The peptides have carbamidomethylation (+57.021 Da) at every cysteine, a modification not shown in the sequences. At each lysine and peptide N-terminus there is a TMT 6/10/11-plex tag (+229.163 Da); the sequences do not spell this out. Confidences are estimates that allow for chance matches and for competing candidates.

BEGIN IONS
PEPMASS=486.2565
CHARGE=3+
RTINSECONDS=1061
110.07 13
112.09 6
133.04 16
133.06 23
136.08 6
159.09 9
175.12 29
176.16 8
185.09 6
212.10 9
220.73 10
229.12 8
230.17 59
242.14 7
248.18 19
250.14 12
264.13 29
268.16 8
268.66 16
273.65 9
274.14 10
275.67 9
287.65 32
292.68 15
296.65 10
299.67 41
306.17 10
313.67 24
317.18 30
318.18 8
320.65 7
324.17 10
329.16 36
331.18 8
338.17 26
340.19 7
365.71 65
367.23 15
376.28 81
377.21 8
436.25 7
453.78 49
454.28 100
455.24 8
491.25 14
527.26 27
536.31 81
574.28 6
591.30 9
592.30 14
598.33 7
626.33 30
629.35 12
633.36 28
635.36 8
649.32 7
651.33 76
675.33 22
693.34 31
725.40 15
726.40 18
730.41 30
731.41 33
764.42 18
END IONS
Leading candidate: M[+15.9949]NTTLDCK (firm)
Modifications: oxidation on M1
Formula: C54[13C]8H107N13[15N]2O20S2
Error: +0.6 ppm
Intensity explained: 32%
Cleavages seen: 7 of 7
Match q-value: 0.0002
Protein match: Sulfurtransferase-like selenium metabolism protein YedF (yedF, A0ABX6NBY2)
Organism: Oceanidesulfovibrio marinus
Order not shown by the fragments: none
Peak identities: 376.28 is y1; 536.31 is y2; 651.33 is y3; 230.17 is cleaved tag; 693.34 is b4; 675.33 is b4-H2O; 764.42 is y4; 133.04 is imm. C(cam); 268.66 is y2²⁺; 592.30 is b3; 491.25 is b2; 629.35 is b4-CH4SO; 377.21 is b1; 574.28 is b3-H2O

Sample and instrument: The analysed material came from Oceanidesulfovibrio marinus. Conditions of this sample: run type: fraction series; strain: CS1; material: cells. The protease here was trypsin. The instrument in this experiment was Q Exactive Plus; ions were fragmented by HCD.